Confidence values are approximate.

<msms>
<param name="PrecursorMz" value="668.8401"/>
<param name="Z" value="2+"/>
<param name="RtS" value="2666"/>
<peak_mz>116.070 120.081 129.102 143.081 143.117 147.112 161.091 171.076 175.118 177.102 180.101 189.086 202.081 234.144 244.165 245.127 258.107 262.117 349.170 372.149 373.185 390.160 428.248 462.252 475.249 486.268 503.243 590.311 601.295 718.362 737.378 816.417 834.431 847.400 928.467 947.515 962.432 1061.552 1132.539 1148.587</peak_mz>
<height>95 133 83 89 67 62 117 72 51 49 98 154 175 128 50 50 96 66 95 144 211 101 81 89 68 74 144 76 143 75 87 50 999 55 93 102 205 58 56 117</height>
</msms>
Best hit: STSNLPFQIDSK 0.99
Modified residues: none
Mass error: -1.0 ppm
Backbone bonds with an ion: 10 of 11
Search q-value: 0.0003
Fragment ions:
147.112  y1
234.144  y2
349.170  y3
462.252  y4
590.311  y5
737.378  y6
834.431  y7
947.515  y8
1061.552  y9
1148.587  y10
189.086  b2
390.160  b4
503.243  b5
129.102  y1-H2O
816.417  y7-H2O
171.076  b2-H2O
258.107  b3-H2O
372.149  b4-H2O
161.091  a2
475.249  a5
202.081  int SN
245.127  int PF
373.185  int PFQ
486.268  int LPFQ
601.295  int PFQID
120.081  immonium F

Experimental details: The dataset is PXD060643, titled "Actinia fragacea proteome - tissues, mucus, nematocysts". In terms of species, the sample is from Actinia fragacea. Proteolysis: trypsin. Which instrument and fragmentation? Q Exactive HF and HCD.